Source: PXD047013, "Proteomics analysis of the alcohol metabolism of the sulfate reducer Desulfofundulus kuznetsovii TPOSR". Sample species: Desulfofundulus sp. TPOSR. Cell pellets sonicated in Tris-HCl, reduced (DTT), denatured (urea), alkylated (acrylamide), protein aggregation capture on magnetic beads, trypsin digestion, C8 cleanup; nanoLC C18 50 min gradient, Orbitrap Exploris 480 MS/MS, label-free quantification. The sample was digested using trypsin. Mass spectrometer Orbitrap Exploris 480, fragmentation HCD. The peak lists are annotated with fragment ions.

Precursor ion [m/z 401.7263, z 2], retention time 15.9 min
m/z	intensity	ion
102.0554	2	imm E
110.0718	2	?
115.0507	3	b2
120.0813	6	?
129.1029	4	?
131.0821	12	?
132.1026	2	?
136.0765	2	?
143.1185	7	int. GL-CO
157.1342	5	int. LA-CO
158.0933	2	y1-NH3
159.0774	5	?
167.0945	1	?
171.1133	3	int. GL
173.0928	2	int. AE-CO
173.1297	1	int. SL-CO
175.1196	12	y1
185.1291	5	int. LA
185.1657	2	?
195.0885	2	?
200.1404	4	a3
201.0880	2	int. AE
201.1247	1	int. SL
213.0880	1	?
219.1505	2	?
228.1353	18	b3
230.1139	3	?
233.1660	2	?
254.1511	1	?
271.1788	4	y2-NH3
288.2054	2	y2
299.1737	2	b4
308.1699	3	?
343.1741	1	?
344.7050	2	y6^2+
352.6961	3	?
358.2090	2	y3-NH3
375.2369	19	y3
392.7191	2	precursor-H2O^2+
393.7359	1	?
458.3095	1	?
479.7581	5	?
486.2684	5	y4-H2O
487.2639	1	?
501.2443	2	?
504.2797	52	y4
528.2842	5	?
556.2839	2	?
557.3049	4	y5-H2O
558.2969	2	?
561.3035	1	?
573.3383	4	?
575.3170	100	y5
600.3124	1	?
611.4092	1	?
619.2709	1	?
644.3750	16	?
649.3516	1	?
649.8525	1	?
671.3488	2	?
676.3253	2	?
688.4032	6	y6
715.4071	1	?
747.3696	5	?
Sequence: GGLAESLR (almost certain, 99%)
Modifications: none
Intensity explained: 71%
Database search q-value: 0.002
Neutral mass: 801.438 Da
Specificity: one end was not made by the enzyme
Residues whose order the peaks leave open: none